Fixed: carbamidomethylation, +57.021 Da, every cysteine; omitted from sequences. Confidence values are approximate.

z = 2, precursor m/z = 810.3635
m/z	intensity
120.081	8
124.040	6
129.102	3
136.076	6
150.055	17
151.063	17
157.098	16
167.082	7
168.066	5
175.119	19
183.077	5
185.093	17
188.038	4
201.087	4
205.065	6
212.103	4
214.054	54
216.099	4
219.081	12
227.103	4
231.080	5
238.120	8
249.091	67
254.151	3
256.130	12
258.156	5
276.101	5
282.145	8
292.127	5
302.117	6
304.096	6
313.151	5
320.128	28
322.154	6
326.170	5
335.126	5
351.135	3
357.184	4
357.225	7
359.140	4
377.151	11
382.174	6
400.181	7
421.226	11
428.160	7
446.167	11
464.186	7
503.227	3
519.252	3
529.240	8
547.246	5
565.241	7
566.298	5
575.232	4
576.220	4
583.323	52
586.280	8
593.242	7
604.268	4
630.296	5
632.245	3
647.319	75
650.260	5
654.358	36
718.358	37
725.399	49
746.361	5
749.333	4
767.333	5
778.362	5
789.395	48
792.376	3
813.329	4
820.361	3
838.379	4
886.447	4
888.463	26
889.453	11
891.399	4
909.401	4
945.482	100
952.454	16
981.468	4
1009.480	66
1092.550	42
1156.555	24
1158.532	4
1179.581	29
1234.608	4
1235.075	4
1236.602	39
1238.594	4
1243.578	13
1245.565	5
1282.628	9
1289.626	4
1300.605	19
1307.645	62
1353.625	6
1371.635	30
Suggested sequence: TM(+15.99)AGSFGYAAPEVM(+15.99)R, probability 99%
Chemical formula: C69H106N18O23S2 | Matched intensity: 75% | Backbone bonds with an ion: 12 of 14 | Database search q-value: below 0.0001 | Organism: Gibberella zeae | Measured neutral mass: 1618.712 Da | Residues whose order the peaks leave open: T1-M2, P11-E12
Explained peaks: imm(F) at 120.08 | imm(Y) at 136.08 | y1 at 175.12 | b2-CH4SO at 185.09 | int. AGS at 216.10 | b2-H2O at 231.08 | b2 at 249.09 | b3-CH4SO at 256.13 | y2-CH4SO at 258.16 | int. M(+15.99)AG at 276.10 | int. GSF at 292.13 | b3-H2O at 302.12 | b4-CH4SO at 313.15 | b3 at 320.13 | y2 at 322.15 | int. PEV at 326.17 | y3-CH4SO at 357.23 | b4-H2O at 359.14 | b4 at 377.15 | b5-CH4SO at 400.18 | y3 at 421.23 | b5-H2O at 446.17 | b5 at 464.19 | y5-CH4SO at 583.32 | b6-H2O at 593.24 | y5-NH3 at 630.30 | y5 at 647.32 | b7-H2O at 650.26 | y6-CH4SO at 654.36 | y6 at 718.36 | y7-CH4SO at 725.40 | b8-CH4SO at 767.33 | p-CH4SO^2 at 778.36 | y7 at 789.40 | b8-H2O at 813.33 | b9-CH4SO at 838.38 | y8-CH4SO at 888.46 | y9-CH4SO at 945.48 | y8 at 952.45 | y9 at 1009.48 | y10-CH4SO at 1092.55 | y10 at 1156.56 | y11-CH4SO at 1179.58 | y12-CH4SO at 1236.60 | y11 at 1243.58 | y12 at 1300.61 | y13-CH4SO at 1307.65 | y13-H2O at 1353.63 | y13 at 1371.64

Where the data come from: The sample is from Fusarium graminearum. The sample: extract: stress granule-enriched fraction. Peptides were produced with trypsin as the protease. Instrument used: Q Exactive.